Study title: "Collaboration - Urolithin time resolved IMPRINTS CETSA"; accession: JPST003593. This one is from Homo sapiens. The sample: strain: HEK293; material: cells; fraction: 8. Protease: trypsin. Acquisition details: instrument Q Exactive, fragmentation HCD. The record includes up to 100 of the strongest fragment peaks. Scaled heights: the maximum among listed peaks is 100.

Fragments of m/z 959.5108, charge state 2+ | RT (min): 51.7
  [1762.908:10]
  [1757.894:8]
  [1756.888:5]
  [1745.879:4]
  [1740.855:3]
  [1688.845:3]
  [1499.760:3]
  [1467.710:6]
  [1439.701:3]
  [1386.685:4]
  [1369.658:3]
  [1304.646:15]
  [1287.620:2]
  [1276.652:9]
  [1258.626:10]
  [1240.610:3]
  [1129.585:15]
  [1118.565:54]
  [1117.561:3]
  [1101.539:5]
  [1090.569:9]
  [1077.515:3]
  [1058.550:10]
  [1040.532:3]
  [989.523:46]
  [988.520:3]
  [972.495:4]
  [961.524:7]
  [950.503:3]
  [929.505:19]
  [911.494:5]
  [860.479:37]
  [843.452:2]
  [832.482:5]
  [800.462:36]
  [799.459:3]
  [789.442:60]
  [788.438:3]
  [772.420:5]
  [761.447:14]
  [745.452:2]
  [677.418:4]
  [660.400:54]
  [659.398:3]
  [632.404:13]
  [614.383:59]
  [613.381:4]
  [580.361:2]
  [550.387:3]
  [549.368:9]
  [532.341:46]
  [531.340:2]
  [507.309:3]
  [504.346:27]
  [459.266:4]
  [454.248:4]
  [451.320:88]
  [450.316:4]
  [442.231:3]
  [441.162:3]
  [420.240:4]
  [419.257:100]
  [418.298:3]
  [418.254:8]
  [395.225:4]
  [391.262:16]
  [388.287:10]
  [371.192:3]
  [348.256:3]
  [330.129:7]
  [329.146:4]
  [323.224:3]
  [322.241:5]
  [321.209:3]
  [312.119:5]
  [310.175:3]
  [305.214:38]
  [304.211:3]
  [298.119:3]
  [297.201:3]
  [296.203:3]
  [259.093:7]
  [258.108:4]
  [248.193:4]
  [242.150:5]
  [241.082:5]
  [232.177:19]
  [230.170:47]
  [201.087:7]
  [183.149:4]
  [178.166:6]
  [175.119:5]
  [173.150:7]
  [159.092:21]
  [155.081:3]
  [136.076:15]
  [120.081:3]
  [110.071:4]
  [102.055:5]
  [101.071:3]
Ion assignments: 451.320 = y1 | 614.383 = y2 | 800.462 = y3 | 929.505 = y4 | 1058.550 = y5 | 1129.585 = y6 | 1258.626 = y7 | 1386.685 = y8 | 1499.760 = y9 | 419.257 = b1 | 532.341 = b2 | 660.400 = b3 | 789.442 = b4 | 860.479 = b5 | 989.523 = b6 | 1118.565 = b7 | 1304.646 = b8 | 1467.710 = b9 | 911.494 = y4-H2O | 1040.532 = y5-H2O | 1240.610 = y7-H2O | 1369.658 = y8-NH3 | 772.420 = b4-NH3 | 843.452 = b5-NH3 | 972.495 = b6-NH3 | 1101.539 = b7-NH3 | 1287.620 = b8-NH3 | 391.262 = a1 | 504.346 = a2 | 632.404 = a3 | 761.447 = a4 | 832.482 = a5 | 961.524 = a6 | 1090.569 = a7 | 1276.652 = a8 | 950.503 = precursor-H2O(2+) | 201.087 = int(EA) | 241.082 = int(EE-H2O) | 242.150 = int(LQ) | 258.108 = int(QE) | 259.093 = int(EE) | 312.119 = int(EAE-H2O) | 329.146 = int(QEA) | 330.129 = int(EAE) | 371.192 = int(LQE) | 442.231 = int(LQEA) | 101.071 = immonium Q | 102.055 = immonium E | 136.076 = immonium Y | 159.092 = immonium W | 305.214 = tag ion
First choice: (tmtpro)-NLQEAEEWYK(tmtpro), 99%
Intensity explained: 78% | Backbone bonds with an ion: 9 of 9 | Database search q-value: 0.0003 | Neutral mass: 1917.007 Da